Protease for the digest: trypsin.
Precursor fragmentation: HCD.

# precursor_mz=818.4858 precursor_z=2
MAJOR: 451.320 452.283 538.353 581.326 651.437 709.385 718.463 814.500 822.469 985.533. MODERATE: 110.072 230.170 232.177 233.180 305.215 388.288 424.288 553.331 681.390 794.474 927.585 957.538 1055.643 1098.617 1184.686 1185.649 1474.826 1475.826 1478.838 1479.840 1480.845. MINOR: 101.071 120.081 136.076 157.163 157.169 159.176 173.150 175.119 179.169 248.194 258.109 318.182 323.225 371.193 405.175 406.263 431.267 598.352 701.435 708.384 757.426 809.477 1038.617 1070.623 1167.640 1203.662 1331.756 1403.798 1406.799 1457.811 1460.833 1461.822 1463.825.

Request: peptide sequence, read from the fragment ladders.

Given a precursor m/z of 818.4858 and a charge of 2+, the neutral mass equals 1634.957 Da.

From the C-terminus, the y series, with water plus one proton (19.018) as its origin:
y1 451.320: +432.302 = K(+304.21)
y2 538.353: +87.033 = S
y3 651.437: +113.084 = L/I
y4 814.500: +163.063 = Y
y5 927.585: +113.085 = L/I
y6 1055.643: +128.058 = Q
y7 1184.686: +129.043 = E
Last y ion to MH+: 451.28 = F with the terminal +304.21

With a proton (1.007) as the starting point, the b ladder from the N-terminus reads:
b1 452.283: +451.276 = F with the terminal +304.21
b2 581.326: +129.043 = E
b3 709.385: +128.059 = Q
b4 822.469: +113.084 = L/I
b5 985.533: +163.064 = Y
b6 1098.617: +113.084 = L/I
b7 1185.649: +87.032 = S
Subtracting water and the last b ion from MH+: 432.30 = K(+304.21)

The peptide [TMTpro]-FEQIYLSK[TMTpro] is the match, with a theoretical mass of 1634.953 Da. The steps do not tell L from I, so the letters chosen there are not shown by the ladders.

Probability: 99%
Fragment assignments: {"101.071": "immonium Q", "120.081": "immonium F", "136.076": "immonium Y", "258.109": "EQ internal", "305.215": "intact tag", "371.193": "EQI internal", "424.288": "a(1)", "451.320": "y(1)", "452.283": "b(1)", "538.353": "y(2)", "553.331": "a(2)", "581.326": "b(2)", "651.437": "y(3)", "681.390": "a(3)", "709.385": "b(3)", "794.474": "a(4)", "809.477": "precursor-H2O(2+)", "814.500": "y(4)", "822.469": "b(4)", "927.585": "y(5)", "957.538": "a(5)", "985.533": "b(5)", "1038.617": "y(6)-NH3", "1055.643": "y(6)", "1070.623": "a(6)", "1098.617": "b(6)", "1167.640": "b(7)-H2O", "1184.686": "y(7)", "1185.649": "b(7)"}